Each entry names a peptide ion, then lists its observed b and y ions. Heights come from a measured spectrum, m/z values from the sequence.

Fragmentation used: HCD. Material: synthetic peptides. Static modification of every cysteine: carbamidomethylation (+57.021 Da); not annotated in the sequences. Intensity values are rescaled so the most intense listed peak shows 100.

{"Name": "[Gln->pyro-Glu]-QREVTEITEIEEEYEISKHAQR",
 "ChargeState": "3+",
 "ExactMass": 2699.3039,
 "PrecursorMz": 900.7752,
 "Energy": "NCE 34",
 "mz_array": [175.119, 256.140, 268.140, 303.178, 320.188, 363.704, 374.215, 397.183, 420.246, 470.740, 484.767, 496.251, 511.274, 535.262, 566.299, 591.804, 597.299, 630.820, 639.369, 656.325, 695.341, 726.401, 759.863, 940.473, 968.527, 1052.513, 1069.516, 1131.591, 1182.600, 1199.574, 1260.633, 1311.643, 1389.676, 1440.685, 1518.718, 1569.728, 1631.802, 1861.893],
 "intensity_array": [32.01, 10.00, 9.00, 15.00, 4.00, 11.00, 41.99, 3.00, 10.00, 26.00, 9.00, 10.00, 73.00, 8.00, 16.00, 3.00, 10.00, 7.00, 26.00, 4.00, 7.00, 77.00, 5.00, 23.00, 50.00, 3.00, 100.00, 47.00, 26.00, 3.00, 29.00, 24.00, 24.00, 14.00, 20.00, 20.00, 4.00, 8.00],
 "ann": ["y1", "y4(2+)", "b2", "y2", "y5(2+)", "y6(2+)", "y3", "b3", "y7(2+)", "b8(2+)", "y8(2+)", "b4", "y4", "b9(2+)", "y9(2+)", "b10(2+)", "b5", "y10(2+)", "y5", "b11(2+)", "y11(2+)", "y6", "y12(2+)", "b8", "y8", "y17(2+)", "b9", "y9", "b10", "b20(2+)", "y10", "b11", "y11", "b12", "y12", "b13", "y13", "y15"]}

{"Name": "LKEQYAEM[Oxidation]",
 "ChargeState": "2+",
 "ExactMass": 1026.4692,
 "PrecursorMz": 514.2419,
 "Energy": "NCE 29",
 "mz_array": [166.053, 242.186, 295.096, 366.133, 371.229, 431.719, 499.287, 529.196, 662.351, 733.388, 786.297, 862.430, 914.392],
 "intensity_array": [100.00, 18.01, 23.00, 21.00, 8.00, 2.00, 10.00, 17.00, 10.00, 12.00, 4.00, 24.00, 10.00],
 "ann": ["y1", "b2", "y2", "y3", "b3", "b7(2+)", "b4", "y4", "b5", "b6", "y6", "b7", "y7"]}

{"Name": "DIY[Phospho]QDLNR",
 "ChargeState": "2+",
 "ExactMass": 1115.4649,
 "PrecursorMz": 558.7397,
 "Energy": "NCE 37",
 "mz_array": [175.119, 229.118, 259.140, 289.162, 402.246, 472.148, 517.273, 600.207, 645.331, 715.233, 888.361],
 "intensity_array": [37.01, 18.01, 2.00, 18.99, 56.01, 8.00, 41.99, 2.00, 47.00, 1.00, 100.00],
 "ann": ["y1", "b2", "y4(2+)", "y2", "y3", "b3", "y4", "b4", "y5", "b5", "y6"]}

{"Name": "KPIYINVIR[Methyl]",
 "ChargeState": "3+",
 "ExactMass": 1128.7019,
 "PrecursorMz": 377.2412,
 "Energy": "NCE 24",
 "mz_array": [189.135, 201.147, 226.155, 302.219, 339.239, 401.287, 502.302, 515.330, 615.386, 729.429],
 "intensity_array": [33.01, 2.00, 8.00, 77.00, 17.00, 34.01, 100.00, 46.00, 24.00, 18.01],
 "ann": ["y1", "y3(2+)", "b2", "y2", "b3", "y3", "b4", "y4", "b5", "b6"]}

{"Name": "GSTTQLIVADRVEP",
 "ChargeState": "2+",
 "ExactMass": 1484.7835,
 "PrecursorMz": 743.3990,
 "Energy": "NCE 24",
 "mz_array": [347.156, 475.215, 500.283, 588.299, 615.310, 620.848, 686.347, 701.383, 714.888, 785.415, 800.451, 871.488, 898.499, 1011.583, 1139.642],
 "intensity_array": [5.00, 9.00, 12.00, 26.00, 23.00, 5.00, 64.99, 26.00, 3.00, 100.00, 12.00, 6.00, 77.98, 43.99, 14.00],
 "ann": ["b4", "b5", "y4", "b6", "y5", "y11(2+)", "y6", "b7", "y13(2+)", "y7", "b8", "b9", "y8", "y9", "y10"]}

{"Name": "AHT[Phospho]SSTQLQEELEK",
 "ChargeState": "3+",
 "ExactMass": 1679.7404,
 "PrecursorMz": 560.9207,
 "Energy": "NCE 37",
 "mz_array": [147.113, 209.103, 276.155, 389.239, 390.117, 477.149, 518.282, 564.181, 647.325, 775.383, 793.288, 888.467],
 "intensity_array": [73.00, 100.00, 47.00, 54.00, 29.00, 31.01, 38.99, 21.00, 81.01, 54.98, 45.00, 64.99],
 "ann": ["y1", "b2", "y2", "y3", "b3", "b4", "y4", "b5", "y5", "y6", "b7", "y7"]}

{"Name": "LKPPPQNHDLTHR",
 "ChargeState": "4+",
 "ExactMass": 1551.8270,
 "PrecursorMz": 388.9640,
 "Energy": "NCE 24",
 "mz_array": [175.119, 242.186, 263.658, 312.178, 321.172, 373.188, 389.701, 405.539, 413.226, 437.890, 446.723, 480.588, 510.752, 526.310, 559.279, 607.805, 641.337, 656.331, 892.438],
 "intensity_array": [6.00, 9.00, 1.00, 3.00, 1.00, 4.00, 4.00, 40.99, 7.00, 100.00, 4.00, 3.00, 2.00, 10.00, 40.99, 56.01, 9.00, 2.00, 2.00],
 "ann": ["y1", "b2", "y4(2+)", "y2", "y5(2+)", "y9(3+)", "y6(2+)", "y10(3+)", "y3", "y11(3+)", "y7(2+)", "y12(3+)", "y8(2+)", "y4", "y9(2+)", "y10(2+)", "y5", "y11(2+)", "y7"]}

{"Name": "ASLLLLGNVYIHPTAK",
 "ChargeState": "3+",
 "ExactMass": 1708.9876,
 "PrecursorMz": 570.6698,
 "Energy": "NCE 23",
 "mz_array": [147.113, 159.076, 272.160, 385.245, 415.232, 416.250, 464.766, 498.329, 521.788, 550.298, 553.309, 606.840, 611.413, 663.382, 666.393, 719.924, 776.466, 819.983, 829.457, 928.525, 1099.589],
 "intensity_array": [1.00, 7.00, 17.00, 24.00, 4.00, 11.00, 4.00, 18.01, 7.00, 79.98, 9.00, 85.01, 9.00, 100.00, 8.00, 48.00, 14.00, 4.00, 16.00, 3.00, 4.00],
 "ann": ["y1", "b2", "b3", "b4", "y7(2+)", "y4", "y8(2+)", "b5", "y9(2+)", "y10(2+)", "y5", "y11(2+)", "b6", "y12(2+)", "y6", "y13(2+)", "y14(2+)", "y15(2+)", "y7", "y8", "y10"]}

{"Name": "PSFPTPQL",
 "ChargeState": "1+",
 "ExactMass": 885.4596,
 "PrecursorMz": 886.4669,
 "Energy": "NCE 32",
 "mz_array": [260.160, 332.160, 357.213, 458.261, 530.261, 555.314, 702.382],
 "intensity_array": [6.00, 11.00, 100.00, 8.00, 14.00, 28.00, 11.00],
 "ann": ["y2", "b3", "y3", "y4", "b5", "y5", "y6"]}